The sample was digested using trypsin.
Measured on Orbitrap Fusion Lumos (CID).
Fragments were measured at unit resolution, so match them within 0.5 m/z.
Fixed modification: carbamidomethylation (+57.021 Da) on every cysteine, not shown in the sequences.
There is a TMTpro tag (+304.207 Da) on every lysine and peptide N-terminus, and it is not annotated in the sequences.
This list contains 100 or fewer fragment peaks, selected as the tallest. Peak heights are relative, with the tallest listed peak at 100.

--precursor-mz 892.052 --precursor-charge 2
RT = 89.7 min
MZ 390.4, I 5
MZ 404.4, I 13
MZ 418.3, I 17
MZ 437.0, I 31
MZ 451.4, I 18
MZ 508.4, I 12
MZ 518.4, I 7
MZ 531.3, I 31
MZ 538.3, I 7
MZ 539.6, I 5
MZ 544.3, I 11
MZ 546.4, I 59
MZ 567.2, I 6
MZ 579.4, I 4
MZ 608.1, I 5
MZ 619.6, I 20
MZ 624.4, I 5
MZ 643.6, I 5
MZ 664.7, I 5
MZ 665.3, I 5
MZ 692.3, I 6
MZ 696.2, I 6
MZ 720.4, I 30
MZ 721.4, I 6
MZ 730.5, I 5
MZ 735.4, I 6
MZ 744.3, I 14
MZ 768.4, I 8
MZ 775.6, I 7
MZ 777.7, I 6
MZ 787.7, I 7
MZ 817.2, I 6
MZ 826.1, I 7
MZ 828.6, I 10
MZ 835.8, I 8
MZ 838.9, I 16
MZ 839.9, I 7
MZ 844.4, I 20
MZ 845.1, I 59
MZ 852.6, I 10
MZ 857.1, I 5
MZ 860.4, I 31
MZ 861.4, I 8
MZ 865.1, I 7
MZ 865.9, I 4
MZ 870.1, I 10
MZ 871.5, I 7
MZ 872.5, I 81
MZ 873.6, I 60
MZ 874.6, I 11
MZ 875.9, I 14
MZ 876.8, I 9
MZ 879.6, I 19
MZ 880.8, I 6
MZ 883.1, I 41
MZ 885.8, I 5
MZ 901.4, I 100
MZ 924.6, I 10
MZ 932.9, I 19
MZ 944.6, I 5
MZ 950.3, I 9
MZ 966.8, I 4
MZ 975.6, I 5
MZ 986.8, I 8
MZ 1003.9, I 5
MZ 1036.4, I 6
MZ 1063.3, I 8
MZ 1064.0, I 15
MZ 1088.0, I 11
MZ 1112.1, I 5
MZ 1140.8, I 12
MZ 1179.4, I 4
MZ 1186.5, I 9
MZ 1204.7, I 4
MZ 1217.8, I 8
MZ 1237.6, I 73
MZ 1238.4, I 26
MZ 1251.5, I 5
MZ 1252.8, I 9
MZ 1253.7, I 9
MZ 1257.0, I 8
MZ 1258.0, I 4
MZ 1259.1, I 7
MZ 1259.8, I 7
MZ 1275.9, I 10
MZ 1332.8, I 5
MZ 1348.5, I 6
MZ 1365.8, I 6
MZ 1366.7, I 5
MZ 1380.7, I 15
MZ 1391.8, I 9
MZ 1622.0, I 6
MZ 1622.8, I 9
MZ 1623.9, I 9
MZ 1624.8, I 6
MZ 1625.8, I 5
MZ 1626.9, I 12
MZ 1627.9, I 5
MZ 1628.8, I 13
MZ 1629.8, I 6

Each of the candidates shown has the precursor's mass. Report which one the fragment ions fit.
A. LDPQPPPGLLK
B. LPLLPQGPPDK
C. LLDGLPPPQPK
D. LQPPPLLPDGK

D, namely LQPPPLLPDGK. Matched b and y fragment ions: 4 for A, 8 for B, 7 for C and 14 for D.

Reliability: near certain, 99%
Explained peaks:
1237.6,y9
546.4,b2
883.1,precursor-H2O 2+
720.4,y4
619.6,y9 2+
451.4,y1
418.3,b1
508.4,y2
1140.8,y8
1275.9,b9
950.3,b6
518.4,a2
1365.8,y10
721.4,y4 M+1
643.6,b3
1332.8,b10
1366.7,y10 M+1